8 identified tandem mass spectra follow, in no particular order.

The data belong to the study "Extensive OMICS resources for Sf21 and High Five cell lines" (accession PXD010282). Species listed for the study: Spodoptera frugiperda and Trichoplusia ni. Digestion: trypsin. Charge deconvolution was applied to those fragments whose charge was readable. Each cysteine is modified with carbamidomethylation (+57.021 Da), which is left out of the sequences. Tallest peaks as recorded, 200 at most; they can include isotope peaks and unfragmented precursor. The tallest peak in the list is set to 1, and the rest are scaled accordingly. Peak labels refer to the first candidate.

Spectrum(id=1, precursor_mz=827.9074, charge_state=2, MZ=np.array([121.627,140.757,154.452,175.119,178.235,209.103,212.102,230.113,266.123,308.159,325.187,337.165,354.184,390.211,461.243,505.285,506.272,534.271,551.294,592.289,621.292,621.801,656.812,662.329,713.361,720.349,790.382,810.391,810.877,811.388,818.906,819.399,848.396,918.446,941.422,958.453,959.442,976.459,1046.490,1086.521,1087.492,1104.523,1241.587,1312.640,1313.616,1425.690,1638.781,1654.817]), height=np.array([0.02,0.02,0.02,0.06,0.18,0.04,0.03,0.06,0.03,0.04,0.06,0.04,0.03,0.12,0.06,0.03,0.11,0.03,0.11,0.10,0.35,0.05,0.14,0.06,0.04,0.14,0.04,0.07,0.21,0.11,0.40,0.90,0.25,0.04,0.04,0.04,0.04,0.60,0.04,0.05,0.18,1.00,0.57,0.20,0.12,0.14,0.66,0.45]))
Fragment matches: 175.119 y1, 390.211 y3, 461.243 y4, 592.289 y5, 720.349 y6, 848.396 y7, 976.459 y8, 1104.523 y9, 1241.587 y10, 621.292 y10 2+, 1312.640 y11, 656.812 y11 2+, 1425.690 y12, 713.361 y12 2+, 230.113 b2, 551.294 b5, 958.453 y8-H2O, 959.442 y8-NH3, 1086.521 y9-H2O, 1087.492 y9-NH3, 212.102 b2-H2O, 325.187 b3-H2O, 534.271 b5-NH3, 662.329 b6-NH3, 790.382 b7-NH3, 918.446 b8-NH3, 1046.490 b9-NH3, 818.906 prec-H2O 2+, 819.399 prec-NH3 2+, 1654.817 prec, 209.103 int. AH, 266.123 int. HQ, 337.165 int. AHQ
Assignment: QTLAHQQQQMASQR - very strong, 99%
Molecular formula: C66H111N25O23S; Intensity explained: 79%; Observed mass: 1653.800 Da

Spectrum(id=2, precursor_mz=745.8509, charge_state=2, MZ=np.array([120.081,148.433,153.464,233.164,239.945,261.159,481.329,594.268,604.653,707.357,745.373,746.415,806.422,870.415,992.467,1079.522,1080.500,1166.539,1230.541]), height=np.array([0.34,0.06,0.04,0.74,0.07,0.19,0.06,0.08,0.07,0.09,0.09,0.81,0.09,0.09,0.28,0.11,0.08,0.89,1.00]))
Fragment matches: 594.268 y5, 707.357 y6, 870.415 y7, 1230.541 y11, 261.159 b2, 1166.539 y11-CH4SO, 233.164 a2, 120.081 imm(F)
Assignment: FISSGEYIQM[+15.9949]SGR - strong, 90%
Molecular formula: C64H99N17O22S; Intensity explained: 66%; Observed mass: 1489.687 Da

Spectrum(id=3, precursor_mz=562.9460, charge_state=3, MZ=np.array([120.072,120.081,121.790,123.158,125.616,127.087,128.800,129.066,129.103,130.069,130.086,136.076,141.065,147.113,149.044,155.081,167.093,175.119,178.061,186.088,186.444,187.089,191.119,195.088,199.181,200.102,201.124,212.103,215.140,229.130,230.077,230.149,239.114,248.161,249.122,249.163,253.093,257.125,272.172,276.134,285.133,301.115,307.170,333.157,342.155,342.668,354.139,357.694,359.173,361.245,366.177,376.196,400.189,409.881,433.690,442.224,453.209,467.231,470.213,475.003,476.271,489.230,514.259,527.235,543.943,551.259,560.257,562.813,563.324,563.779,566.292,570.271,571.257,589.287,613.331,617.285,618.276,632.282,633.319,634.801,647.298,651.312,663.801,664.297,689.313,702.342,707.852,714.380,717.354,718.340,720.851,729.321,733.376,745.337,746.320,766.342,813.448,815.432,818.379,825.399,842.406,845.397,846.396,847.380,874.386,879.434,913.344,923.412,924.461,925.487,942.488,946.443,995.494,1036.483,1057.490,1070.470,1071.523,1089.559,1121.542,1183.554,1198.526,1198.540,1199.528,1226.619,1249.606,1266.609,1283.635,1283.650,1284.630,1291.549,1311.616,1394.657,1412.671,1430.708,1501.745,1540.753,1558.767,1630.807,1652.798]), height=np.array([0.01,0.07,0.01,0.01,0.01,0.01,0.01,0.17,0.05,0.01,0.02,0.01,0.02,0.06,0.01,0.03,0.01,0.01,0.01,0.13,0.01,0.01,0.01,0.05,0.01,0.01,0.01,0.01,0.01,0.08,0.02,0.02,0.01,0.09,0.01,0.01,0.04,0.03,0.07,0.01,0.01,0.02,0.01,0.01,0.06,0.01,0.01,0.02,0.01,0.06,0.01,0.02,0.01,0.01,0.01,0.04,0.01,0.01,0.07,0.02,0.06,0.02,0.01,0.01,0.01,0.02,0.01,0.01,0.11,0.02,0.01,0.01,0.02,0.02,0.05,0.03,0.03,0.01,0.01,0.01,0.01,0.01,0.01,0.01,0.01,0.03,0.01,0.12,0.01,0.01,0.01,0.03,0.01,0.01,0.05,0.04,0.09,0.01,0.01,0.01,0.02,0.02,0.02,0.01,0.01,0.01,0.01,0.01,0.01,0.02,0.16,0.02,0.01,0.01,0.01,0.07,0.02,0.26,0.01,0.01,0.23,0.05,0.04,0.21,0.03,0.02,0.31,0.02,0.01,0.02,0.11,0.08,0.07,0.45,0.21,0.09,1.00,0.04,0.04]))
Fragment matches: 147.113 y1, 248.161 y2, 361.245 y3, 476.271 y4, 613.331 y5, 307.170 y5 2+, 714.380 y6, 357.694 y6 2+, 813.448 y7, 942.488 y8, 1089.559 y9, 1226.619 y10, 1283.635 y11, 1430.708 y12, 1501.745 y13, 1558.767 y14, 543.943 y15 3+, 129.066 b2, 186.088 b3, 257.125 b4, 745.337 b8, 874.386 b9, 663.801 b13 2+, 129.103 y1-H2O, 130.086 y1-NH3, 230.149 y2-H2O, 1266.609 y11-NH3, 633.319 y11-H2O 2+, 1540.753 y14-H2O, 239.114 b4-H2O, 229.130 a4, 846.396 a9, 167.093 int. GH-CO, 195.088 int. GH, 200.102 int. AGA, 201.124 int. VT, 215.140 int. IT, 253.093 int. HD, 276.134 int. GAF, 285.133 int. HF, 333.157 int. GAFG, 342.155 int. FGH, 354.139 int. THD, 366.177 int. HDI, 453.209 int. VTHD, 120.081 imm(F), 130.069 b2 isotope, 187.089 b3 isotope, 249.163 y2 isotope, 664.297 b13 2+ isotope, 1284.630 y11 isotope
Assignment: GAGAFGHFEVTHDITK - very strong, 99%
Molecular formula: C76H111N21O23; Intensity explained: 68%; Taxon: Trichoplusia ni; Observed mass: 1685.816 Da

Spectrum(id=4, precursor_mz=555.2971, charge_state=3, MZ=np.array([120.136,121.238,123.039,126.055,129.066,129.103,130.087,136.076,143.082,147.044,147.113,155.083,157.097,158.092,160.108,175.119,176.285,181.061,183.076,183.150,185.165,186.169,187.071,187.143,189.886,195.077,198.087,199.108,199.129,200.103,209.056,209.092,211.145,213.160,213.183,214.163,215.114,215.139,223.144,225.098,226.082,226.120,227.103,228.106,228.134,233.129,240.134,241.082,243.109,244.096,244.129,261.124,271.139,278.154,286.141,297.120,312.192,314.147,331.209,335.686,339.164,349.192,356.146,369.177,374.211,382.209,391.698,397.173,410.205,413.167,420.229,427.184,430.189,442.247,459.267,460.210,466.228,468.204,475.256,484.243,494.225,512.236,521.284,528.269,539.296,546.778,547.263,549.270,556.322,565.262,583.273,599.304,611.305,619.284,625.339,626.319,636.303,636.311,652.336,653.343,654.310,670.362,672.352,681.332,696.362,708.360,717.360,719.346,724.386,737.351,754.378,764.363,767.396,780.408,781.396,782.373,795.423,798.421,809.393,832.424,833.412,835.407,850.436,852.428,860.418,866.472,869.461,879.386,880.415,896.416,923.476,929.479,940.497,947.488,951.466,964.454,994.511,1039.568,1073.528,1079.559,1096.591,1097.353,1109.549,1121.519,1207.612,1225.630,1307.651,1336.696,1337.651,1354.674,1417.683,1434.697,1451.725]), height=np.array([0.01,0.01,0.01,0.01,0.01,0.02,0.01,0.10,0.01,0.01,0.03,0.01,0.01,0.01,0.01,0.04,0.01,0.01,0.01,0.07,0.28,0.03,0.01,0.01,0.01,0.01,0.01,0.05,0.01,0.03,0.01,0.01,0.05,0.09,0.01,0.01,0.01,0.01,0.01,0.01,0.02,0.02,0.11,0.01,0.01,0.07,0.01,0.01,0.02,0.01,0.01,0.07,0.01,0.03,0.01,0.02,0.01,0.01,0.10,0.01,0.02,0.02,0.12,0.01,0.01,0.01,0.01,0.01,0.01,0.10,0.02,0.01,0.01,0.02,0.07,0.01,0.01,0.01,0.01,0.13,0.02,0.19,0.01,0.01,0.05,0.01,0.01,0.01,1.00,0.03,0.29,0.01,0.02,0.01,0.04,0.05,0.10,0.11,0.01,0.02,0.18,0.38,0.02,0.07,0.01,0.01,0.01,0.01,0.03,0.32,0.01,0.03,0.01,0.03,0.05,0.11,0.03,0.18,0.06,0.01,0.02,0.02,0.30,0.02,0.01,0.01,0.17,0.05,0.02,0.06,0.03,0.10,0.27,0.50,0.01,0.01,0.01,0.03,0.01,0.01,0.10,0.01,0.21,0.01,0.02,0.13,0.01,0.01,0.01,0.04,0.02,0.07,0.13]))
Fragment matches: 175.119 y1, 331.209 y3, 459.267 y4, 670.362 y6, 335.686 y6 2+, 798.421 y7, 869.461 y8, 940.497 y9, 1039.568 y10, 1096.591 y11, 1225.630 y12, 1354.674 y13, 1451.725 y14, 213.160 b2, 724.386 b7, 795.423 b8, 158.092 y1-NH3, 539.296 y5-NH3, 653.343 y6-NH3, 781.396 y7-NH3, 852.428 y8-NH3, 923.476 y9-NH3, 1079.559 y11-NH3, 1207.612 y12-H2O, 1337.651 y13-NH3, 1434.697 y14-NH3, 717.360 y14-H2O 2+, 185.165 a2, 228.134 int. GVA, 271.139 int. AAQ, 286.141 int. EGV, 314.147 int. AQN, 356.146 int. PEE, 382.209 int. PQGV, 413.167 int. PEEG, 512.236 int. PEEGV, 583.273 int. PEEGVA, 186.169 a2 isotope, 214.163 b2 isotope
Assignment: VIPEEGVAAQNPQGVR - very strong, 99%
Molecular formula: C71H118N22O24; Intensity explained: 40%; Taxon: Trichoplusia ni; Observed mass: 1662.869 Da

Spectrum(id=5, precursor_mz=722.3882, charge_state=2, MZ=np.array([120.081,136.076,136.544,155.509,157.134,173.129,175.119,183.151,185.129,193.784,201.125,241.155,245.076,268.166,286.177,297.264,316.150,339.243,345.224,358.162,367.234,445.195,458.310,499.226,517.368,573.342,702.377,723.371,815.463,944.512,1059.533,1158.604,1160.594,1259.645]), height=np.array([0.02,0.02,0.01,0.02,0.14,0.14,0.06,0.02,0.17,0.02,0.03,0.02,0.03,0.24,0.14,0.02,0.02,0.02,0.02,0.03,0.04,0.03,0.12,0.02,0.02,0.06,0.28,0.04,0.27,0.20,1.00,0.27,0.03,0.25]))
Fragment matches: 175.119 y1, 345.224 y3, 458.310 y4, 573.342 y5, 702.377 y6, 815.463 y7, 944.512 y8, 1059.533 y9, 1158.604 y10, 1259.645 y11, 185.129 b2, 286.177 b3, 268.166 b3-H2O, 367.234 b4-H2O, 157.134 a2, 173.129 int. TV-CO, 201.125 int. TV, 245.076 int. DE, 316.150 int. TVD, 358.162 int. DEI, 445.195 int. TVDE
Assignment: ALTVDEIEDIVAR - very strong, 99%
Molecular formula: C62H106N16O23; Intensity explained: 93%; Taxon: Trichoplusia ni; Observed mass: 1442.762 Da

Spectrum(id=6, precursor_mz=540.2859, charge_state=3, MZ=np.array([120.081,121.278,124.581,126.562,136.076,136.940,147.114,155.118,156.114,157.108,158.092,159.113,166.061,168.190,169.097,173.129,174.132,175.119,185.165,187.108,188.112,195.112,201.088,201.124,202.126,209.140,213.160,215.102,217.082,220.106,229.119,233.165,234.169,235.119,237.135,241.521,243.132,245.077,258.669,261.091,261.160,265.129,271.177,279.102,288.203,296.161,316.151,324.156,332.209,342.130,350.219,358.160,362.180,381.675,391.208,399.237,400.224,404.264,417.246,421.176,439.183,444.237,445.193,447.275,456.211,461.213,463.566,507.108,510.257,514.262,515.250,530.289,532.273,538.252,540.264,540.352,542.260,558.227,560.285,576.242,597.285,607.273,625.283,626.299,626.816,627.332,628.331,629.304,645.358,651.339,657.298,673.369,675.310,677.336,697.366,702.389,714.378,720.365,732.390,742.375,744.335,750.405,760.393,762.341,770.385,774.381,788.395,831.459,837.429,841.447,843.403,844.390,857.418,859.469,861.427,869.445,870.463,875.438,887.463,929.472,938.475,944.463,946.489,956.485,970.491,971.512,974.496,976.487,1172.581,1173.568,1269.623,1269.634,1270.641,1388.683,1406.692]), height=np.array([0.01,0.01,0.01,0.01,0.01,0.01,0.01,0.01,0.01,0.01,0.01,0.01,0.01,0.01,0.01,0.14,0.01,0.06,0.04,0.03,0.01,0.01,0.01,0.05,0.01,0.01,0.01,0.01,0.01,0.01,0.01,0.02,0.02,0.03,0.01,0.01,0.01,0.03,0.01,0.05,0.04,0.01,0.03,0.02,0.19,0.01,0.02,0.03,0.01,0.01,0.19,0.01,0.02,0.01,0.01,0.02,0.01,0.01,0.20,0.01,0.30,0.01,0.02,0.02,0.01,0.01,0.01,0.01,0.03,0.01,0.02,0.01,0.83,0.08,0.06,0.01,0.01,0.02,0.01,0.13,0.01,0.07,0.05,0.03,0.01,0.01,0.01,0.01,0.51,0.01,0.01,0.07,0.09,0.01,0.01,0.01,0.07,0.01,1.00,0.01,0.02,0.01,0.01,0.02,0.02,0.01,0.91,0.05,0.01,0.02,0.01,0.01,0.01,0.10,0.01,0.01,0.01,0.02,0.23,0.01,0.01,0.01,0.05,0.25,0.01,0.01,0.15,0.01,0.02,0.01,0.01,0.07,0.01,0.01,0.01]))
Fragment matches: 175.119 y1, 288.203 y2, 417.246 y3, 532.273 y4, 645.358 y5, 732.390 y6, 831.459 y7, 946.489 y8, 1172.581 y10, 1269.634 y11, 1406.692 y12, 213.160 b2, 350.219 b3, 447.275 b4, 673.369 b6, 788.395 b7, 887.463 b8, 444.237 b8 2+, 974.496 b9, 157.108 y1-H2O, 158.092 y1-NH3, 271.177 y2-NH3, 399.237 y3-H2O, 400.224 y3-NH3, 514.262 y4-H2O, 515.250 y4-NH3, 628.331 y5-NH3, 714.378 y6-H2O, 1388.683 y12-H2O, 332.209 b3-H2O, 770.385 b7-H2O, 869.445 b8-H2O, 956.485 b9-H2O, 185.165 a2, 859.469 a8, 159.113 int. VS-CO, 169.097 int. VS-H2O, 173.129 int. SL-CO, 187.108 int. VS, 195.112 int. PP, 201.124 int. SL, 209.140 int. VH-CO, 215.102 int. DV, 217.082 int. ED-CO, 229.119 int. LD, 235.119 int. HP, 237.135 int. VH, 243.132 int. EI, 245.077 int. ED, 316.151 int. SLD, 324.156 int. PPE, 342.130 int. PED, 358.160 int. LDE, 439.183 int. PPED, 445.193 int. SLDE, 461.213 int. HPPE, 538.252 int. PPEDV, 625.283 int. PPEDVS, 174.132 int. SL-CO isotope, 188.112 int. VS isotope, 202.126 int. SL isotope, 1270.641 y11 isotope
Assignment: IVHPPEDVSLDEIR - very strong, 99%
Molecular formula: C71H115N19O24; Intensity explained: 86%; Taxon: Trichoplusia ni; Observed mass: 1617.836 Da

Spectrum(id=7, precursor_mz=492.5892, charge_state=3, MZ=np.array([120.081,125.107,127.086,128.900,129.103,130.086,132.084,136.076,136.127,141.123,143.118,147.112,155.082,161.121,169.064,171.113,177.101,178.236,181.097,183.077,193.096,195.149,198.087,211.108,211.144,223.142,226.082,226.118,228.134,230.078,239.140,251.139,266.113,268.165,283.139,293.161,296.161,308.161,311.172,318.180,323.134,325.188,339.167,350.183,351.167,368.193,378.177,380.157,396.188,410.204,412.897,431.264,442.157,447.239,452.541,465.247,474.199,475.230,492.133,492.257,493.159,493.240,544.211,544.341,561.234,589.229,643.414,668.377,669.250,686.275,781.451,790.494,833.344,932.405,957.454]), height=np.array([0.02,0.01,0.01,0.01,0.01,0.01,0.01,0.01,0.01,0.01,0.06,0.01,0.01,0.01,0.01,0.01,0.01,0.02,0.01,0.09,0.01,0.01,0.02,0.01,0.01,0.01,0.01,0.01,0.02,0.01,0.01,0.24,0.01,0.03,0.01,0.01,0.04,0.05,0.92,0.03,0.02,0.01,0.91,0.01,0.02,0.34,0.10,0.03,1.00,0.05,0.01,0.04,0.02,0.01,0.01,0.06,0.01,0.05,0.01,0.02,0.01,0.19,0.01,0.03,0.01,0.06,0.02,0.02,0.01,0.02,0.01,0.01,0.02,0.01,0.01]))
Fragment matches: 147.112 y1, 318.180 y3, 431.264 y4, 544.341 y5, 643.414 y6, 790.494 y7, 442.157 b4, 589.229 b5, 686.275 b6, 833.344 b7, 932.405 b8, 129.103 y1-H2O, 130.086 y1-NH3, 669.250 b6-NH3, 561.234 a5, 120.081 imm(F)
Assignment: DPDNFPFVILGNK - strong, 90%
Molecular formula: C69H102N16O20; Intensity explained: 7%; Observed mass: 1474.746 Da

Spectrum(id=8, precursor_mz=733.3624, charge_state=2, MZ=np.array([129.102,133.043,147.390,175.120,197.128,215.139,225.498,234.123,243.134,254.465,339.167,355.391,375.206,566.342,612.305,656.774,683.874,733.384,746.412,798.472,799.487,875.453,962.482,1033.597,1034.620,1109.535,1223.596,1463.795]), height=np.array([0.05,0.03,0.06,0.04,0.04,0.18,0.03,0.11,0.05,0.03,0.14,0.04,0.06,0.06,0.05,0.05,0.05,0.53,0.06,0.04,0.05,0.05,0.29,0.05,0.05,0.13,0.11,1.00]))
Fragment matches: 746.412 y7, 875.453 y8, 962.482 y9, 1109.535 y10, 1223.596 y11, 612.305 y11 2+, 243.134 b2, 129.102 y1-H2O, 339.167 b3-H2O, 215.139 a2, 375.206 int. INF
Assignment: EINFSEGDGKLEK - strong, 90%
Molecular formula: C63H100N16O24; Intensity explained: 34%; Taxon: Trichoplusia ni; Observed mass: 1464.710 Da